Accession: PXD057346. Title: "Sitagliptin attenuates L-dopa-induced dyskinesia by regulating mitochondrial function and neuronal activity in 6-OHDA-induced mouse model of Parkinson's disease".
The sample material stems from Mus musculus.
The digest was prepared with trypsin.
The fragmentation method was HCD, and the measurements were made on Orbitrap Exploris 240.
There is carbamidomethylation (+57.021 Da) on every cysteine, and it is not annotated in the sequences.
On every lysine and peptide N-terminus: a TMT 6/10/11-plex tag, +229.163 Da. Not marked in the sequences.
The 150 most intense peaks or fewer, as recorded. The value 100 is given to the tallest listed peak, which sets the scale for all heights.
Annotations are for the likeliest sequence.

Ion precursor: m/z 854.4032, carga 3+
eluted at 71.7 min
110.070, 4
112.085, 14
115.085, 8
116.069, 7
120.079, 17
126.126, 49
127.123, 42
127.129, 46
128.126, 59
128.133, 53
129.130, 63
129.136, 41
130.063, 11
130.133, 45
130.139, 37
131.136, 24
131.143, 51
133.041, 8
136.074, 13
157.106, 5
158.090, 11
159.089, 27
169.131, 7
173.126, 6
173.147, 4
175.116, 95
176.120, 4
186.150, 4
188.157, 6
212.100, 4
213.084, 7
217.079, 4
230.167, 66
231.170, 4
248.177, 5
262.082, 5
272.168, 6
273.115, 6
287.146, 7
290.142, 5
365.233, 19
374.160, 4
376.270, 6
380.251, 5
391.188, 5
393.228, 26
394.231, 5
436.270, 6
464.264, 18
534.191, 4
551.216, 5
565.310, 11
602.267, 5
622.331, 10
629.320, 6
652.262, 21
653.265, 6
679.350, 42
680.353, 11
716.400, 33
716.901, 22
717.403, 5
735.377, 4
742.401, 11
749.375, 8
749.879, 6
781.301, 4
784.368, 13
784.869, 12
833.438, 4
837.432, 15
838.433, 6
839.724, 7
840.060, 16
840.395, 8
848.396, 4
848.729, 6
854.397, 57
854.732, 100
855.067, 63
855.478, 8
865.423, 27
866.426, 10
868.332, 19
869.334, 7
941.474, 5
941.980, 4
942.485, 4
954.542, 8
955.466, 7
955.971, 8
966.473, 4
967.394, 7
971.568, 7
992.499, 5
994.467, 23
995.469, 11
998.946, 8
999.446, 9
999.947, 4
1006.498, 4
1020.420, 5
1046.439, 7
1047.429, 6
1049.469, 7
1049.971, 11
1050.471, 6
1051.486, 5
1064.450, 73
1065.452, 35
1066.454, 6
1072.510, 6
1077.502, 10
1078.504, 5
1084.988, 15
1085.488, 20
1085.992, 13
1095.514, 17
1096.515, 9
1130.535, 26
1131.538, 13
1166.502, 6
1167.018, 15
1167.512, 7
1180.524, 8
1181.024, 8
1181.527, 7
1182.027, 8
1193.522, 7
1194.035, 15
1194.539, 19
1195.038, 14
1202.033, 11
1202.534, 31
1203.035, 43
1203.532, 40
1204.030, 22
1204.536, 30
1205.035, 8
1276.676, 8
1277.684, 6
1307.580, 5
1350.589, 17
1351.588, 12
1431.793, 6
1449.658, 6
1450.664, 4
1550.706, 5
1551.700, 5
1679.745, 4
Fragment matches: 175.116 -> y(1), 290.142 -> y(2), 391.188 -> y(3), 551.216 -> y(4), 652.262 -> y(5), 781.301 -> y(6), 868.332 -> y(7), 967.394 -> y(8), 1064.450 -> y(9), 784.368 -> y(13)²⁺, 998.946 -> y(17)²⁺, 1049.469 -> y(18)²⁺, 1084.988 -> y(19)²⁺, 393.228 -> b(1), 464.264 -> b(2), 565.310 -> b(3), 622.331 -> b(4), 679.350 -> b(5), 865.423 -> b(6), 994.467 -> b(7), 1095.514 -> b(8), 749.375 -> b(11)²⁺, 955.466 -> b(15)²⁺, 1194.035 -> b(19)²⁺, 157.106 -> y(1)-H2O, 158.090 -> y(1)-NH3, 273.115 -> y(2)-NH3, 374.160 -> y(3)-NH3, 534.191 -> y(4)-NH3, 1046.439 -> y(9)-H2O, 1047.429 -> y(9)-NH3, 1202.534 -> y(10)-H2O, 602.267 -> y(10)-NH3²⁺, 1350.589 -> y(11)-NH3, 1449.658 -> y(12)-NH3, 1550.706 -> y(13)-NH3, 1679.745 -> y(14)-NH3, 1077.502 -> b(8)-H2O, 365.233 -> a(1), 436.270 -> a(2), 837.432 -> a(6), 966.473 -> a(7), 848.396 -> precursor-H2O³⁺, 854.397 -> precursor³⁺, 217.079 -> int SE, 262.082 -> int TC, 112.085 -> Imm-R-NH3, 120.079 -> Imm-F, 133.041 -> Imm-C(cam), 136.074 -> Imm-Y, 159.089 -> Imm-W, 230.167 -> tag ion, 126.126 -> tag reporter, 127.123 -> tag reporter, 127.129 -> tag reporter, 128.126 -> tag reporter, 128.133 -> tag reporter, 129.130 -> tag reporter, 129.136 -> tag reporter, 130.133 -> tag reporter, 130.139 -> tag reporter, 131.136 -> tag reporter, 131.143 -> tag reporter, 176.120 -> y(1) M+1, 231.170 -> tag ion M+1, 394.231 -> b(1) M+1, 653.265 -> y(5) M+1, 680.353 -> b(5) M+1, 749.879 -> b(11)²⁺ M+1, 784.869 -> y(13)²⁺ M+1, 838.433 -> a(6) M+1, 848.729 -> precursor-H2O³⁺ M+1, 854.732 -> precursor³⁺ M+1, 855.067 -> precursor³⁺ M+2, 866.426 -> b(6) M+1, 869.334 -> y(7) M+1, 955.971 -> b(15)²⁺ M+1, 995.469 -> b(7) M+1, 999.446 -> y(17)²⁺ M+1, 999.947 -> y(17)²⁺ M+2, 1049.971 -> y(18)²⁺ M+1, 1050.471 -> y(18)²⁺ M+2, 1065.452 -> y(9) M+1, 1066.454 -> y(9) M+2, 1078.504 -> b(8)-H2O M+1, 1085.488 -> y(19)²⁺ M+1, 1085.992 -> y(19)²⁺ M+2, 1096.515 -> b(8) M+1, 1194.539 -> b(19)²⁺ M+1, 1195.038 -> b(19)²⁺ M+2, 1203.532 -> y(10)-H2O M+1, 1204.536 -> y(10)-H2O M+2, 1351.588 -> y(11)-NH3 M+1, 1450.664 -> y(12)-NH3 M+1, 1551.700 -> y(13)-NH3 M+1
Best match: YATGGWETVFRPVSETCTDR
ID confidence: very high, 99%
PTMs: only the fixed ones | Elemental formula: C109[13C]4H170N29[15N]O36S | Theoretical neutral mass: 2560.2219 Da | Error: -13.3 ppm | Bonds covered: 17 of 19 | Protein match: Alpha-(1,6)-fucosyltransferase (Fut8, Q9WTS2) | Location: 250-269 | Organism: Mus musculus | Residues the ladder does not order: V9-R11